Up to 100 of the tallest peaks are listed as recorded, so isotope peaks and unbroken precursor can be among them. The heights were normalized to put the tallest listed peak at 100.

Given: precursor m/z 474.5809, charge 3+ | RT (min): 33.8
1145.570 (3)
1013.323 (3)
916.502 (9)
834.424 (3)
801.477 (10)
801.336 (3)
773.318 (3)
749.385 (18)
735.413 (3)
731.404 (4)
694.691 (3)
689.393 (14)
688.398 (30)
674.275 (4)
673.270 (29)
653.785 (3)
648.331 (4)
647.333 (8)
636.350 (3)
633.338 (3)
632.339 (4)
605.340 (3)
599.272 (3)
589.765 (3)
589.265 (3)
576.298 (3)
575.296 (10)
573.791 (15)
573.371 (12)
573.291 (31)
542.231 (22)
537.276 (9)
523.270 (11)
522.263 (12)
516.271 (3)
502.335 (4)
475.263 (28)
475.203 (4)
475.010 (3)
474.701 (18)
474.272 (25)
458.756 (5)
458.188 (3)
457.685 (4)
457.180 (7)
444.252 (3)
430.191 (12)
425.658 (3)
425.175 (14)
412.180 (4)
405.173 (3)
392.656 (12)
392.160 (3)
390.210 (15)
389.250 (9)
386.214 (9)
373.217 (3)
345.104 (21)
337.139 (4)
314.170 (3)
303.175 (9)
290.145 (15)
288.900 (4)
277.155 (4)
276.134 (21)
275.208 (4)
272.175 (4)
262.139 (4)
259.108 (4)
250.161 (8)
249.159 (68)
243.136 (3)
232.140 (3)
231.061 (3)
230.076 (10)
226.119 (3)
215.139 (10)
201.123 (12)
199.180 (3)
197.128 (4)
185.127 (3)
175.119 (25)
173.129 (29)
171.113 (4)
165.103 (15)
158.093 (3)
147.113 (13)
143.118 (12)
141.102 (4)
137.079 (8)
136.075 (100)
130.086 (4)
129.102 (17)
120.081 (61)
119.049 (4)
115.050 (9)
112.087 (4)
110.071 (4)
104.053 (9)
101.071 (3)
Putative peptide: YIGGDDIDALNKK
Confidence: very high, 99%
Alternatives: none found
Molecular formula: C62H100N16O22
Calculated mass: 1420.7198 Da
Share of listed intensity explained: 37%
Cleavages seen: 10 of 12
Source protein: COPII coat assembly protein SEC16 (SEC16, P48415)
Order not fixed by the main ion series: Y1-I2
Marked peaks: 129.102: y1-H2O; 130.086: y1-NH3; 136.075: immonium Y; 137.079: immonium Y iso1; 147.113: y1; 230.076: internal-GGD; 249.159: a2; 250.161: a2 iso1; 275.208: y2; 277.155: b2; 345.104: internal-GGDD; 389.250: y3; 458.756: y8 2+; 502.335: y4; 516.271: y9 2+; 573.291: y11 2+; 573.371: y5; 573.791: y11 2+ iso1; 688.398: y6; 801.477: y7; 916.502: y8; 1145.570: y11

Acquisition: The analysed material came from Saccharomyces cerevisiae. Sample conditions: strain: BY4741; material: cells; genotype: ARD1-protein A tagged; treatment: bait Ard1p (NatA); extract: IgG affinity purification of translating ribosomes (sel-TRAP). Digestion protease: trypsin. Note that the data were acquired on Q Exactive with HCD fragmentation.